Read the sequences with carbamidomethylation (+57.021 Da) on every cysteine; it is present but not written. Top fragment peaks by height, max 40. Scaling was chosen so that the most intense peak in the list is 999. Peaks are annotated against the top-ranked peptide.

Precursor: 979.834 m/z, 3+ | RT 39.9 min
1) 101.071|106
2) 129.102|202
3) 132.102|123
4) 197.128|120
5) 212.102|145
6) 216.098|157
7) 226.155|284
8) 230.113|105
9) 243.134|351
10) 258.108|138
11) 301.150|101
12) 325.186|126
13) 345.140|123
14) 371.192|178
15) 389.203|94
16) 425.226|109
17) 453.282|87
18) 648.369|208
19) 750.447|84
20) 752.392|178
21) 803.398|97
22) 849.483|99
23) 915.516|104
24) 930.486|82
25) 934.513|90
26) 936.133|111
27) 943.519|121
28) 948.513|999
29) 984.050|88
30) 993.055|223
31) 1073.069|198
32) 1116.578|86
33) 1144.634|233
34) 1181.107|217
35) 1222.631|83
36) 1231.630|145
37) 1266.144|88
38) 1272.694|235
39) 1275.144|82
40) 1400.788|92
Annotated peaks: 132.102 (y(1)), 389.203 (y(3)), 230.113 (b(3)), 301.150 (b(4)), 752.392 (b(8)), 425.226 (b(9)^2), 948.513 (b(10)), 1144.634 (b(12)), 1272.694 (b(13)), 1400.788 (b(14)), 849.483 (b(17)^2), 943.519 (b(19)^2), 993.055 (b(20)^2), 1073.069 (b(21)^2), 1116.578 (b(22)^2), 1181.107 (b(23)^2), 1231.630 (b(24)^2), 1275.144 (b(25)^2), 243.134 (y(2)-H2O), 371.192 (y(3)-H2O), 212.102 (b(3)-H2O), 934.513 (b(19)-H2O^2), 984.050 (b(20)-H2O^2), 1222.631 (b(24)-H2O^2), 1266.144 (b(25)-H2O^2), 197.128 (internal-PV), 216.098 (internal-SQ), 226.155 (internal-PK), 258.108 (internal-QE), 325.186 (internal-PVQ), 345.140 (internal-SQE), 453.282 (internal-PVQK), 648.369 (internal-PKPEPV), 101.071 (imm Q)
Likeliest peptide: ASAAPKPEPVPVQKPTVTSVCSETSQEL (0.99)
Molecular formula: C126H209N33O45S; Share of listed intensity explained: 90%; Observed mass: 2936.480 Da; Peptide ends: one end was not made by the enzyme

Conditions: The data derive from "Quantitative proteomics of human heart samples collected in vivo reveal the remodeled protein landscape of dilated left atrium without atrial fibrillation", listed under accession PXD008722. The sample was obtained from Homo sapiens. Recorded for this sample: material: right atrium biopsy; clinical group: mitral valve regurgitation; fraction: 3. The proteins were cleaved with trypsin. MS instrument: Q Exactive | fragmentation: HCD.